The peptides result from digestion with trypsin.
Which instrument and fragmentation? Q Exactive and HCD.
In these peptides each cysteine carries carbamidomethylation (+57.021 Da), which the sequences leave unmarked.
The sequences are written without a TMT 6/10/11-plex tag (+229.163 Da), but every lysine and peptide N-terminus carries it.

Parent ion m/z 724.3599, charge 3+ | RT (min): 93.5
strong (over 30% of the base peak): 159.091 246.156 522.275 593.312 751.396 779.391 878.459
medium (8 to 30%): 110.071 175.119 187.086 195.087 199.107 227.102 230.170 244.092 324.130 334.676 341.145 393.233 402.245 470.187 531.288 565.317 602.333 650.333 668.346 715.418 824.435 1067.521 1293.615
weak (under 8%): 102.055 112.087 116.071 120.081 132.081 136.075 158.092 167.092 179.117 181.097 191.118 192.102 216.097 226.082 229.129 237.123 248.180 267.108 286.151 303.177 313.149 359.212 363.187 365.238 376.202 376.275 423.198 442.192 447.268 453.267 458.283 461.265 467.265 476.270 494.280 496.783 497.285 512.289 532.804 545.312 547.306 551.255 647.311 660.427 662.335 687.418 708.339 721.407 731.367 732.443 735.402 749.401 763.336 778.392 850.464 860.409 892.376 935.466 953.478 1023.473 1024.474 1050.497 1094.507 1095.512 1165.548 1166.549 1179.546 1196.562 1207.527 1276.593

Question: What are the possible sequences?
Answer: YEAWVPENEVGHEVQR - 99%

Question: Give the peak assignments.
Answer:
102.055: immonium E
110.071: immonium H
112.087: immonium R-NH3
136.075: immonium Y
158.092: y1-NH3
159.091: immonium W
167.092: int GH-CO
175.119: y1
195.087: int GH
199.107: int PE-CO
216.097: int EN-CO
226.082: int EN-H2O
227.102: int PE
230.170: intact tag
244.092: int EN
267.108: int HE
286.151: y2-NH3
303.177: y2
324.130: int GHE
334.676: y5^2
341.145: int PEN
363.187: y6^2
365.238: a1
393.233: b1
402.245: y3
423.198: int EVGH
470.187: int PENE
494.280: a2
522.275: b2
531.288: y4
565.317: a3
593.312: b3
647.311: y11^2
650.333: y5-H2O
668.346: y5
708.339: y6-NH3
751.396: a4
779.391: b4
824.435: y7
850.464: a5
878.459: b5
935.466: y8-H2O
953.478: y8
1050.497: y9-NH3
1067.521: y9
1179.546: y10-NH3
1196.562: y10
1276.593: y11-NH3
1293.615: y11

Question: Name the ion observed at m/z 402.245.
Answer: m/z 402.245 is identified as y3, representing the last 3 residues (VQR), charge 1+.

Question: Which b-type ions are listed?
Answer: b1, b2, b3, b4 and b5.

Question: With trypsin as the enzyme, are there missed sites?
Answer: None present.

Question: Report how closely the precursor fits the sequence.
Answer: Theoretical m/z 724.3622; mass error -3.1 ppm.